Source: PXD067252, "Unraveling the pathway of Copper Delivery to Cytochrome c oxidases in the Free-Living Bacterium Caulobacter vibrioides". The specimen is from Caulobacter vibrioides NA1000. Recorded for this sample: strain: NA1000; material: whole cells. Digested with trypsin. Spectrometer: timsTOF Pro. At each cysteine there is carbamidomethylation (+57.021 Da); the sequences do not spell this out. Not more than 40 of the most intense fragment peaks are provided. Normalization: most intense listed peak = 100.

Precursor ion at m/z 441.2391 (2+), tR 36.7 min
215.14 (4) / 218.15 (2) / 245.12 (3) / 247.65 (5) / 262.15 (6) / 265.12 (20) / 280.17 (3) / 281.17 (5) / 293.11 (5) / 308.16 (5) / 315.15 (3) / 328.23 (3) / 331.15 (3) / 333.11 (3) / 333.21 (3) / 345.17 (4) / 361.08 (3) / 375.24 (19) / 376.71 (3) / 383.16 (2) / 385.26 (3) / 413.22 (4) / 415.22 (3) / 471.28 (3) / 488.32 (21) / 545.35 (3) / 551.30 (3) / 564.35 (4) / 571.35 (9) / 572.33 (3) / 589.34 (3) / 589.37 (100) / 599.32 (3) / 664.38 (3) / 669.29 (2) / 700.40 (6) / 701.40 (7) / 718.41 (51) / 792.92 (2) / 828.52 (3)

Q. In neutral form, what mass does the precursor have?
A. The value is 880.464 Da, the product of (m/z − 1.00728) and 2.

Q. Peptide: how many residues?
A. A total of 7 residues.

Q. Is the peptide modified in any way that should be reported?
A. Modifications to report: none.

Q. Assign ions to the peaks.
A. 215.14 -> int TL; 262.15 -> y2; 265.12 -> a2; 293.11 -> b2; 375.24 -> y3; 471.28 -> y4-17; 488.32 -> y4; 571.35 -> y5-18; 572.33 -> y5-17; 589.37 -> y5; 700.40 -> y6-18; 718.41 -> y6

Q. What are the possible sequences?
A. YETLLSR
Confidence: near certain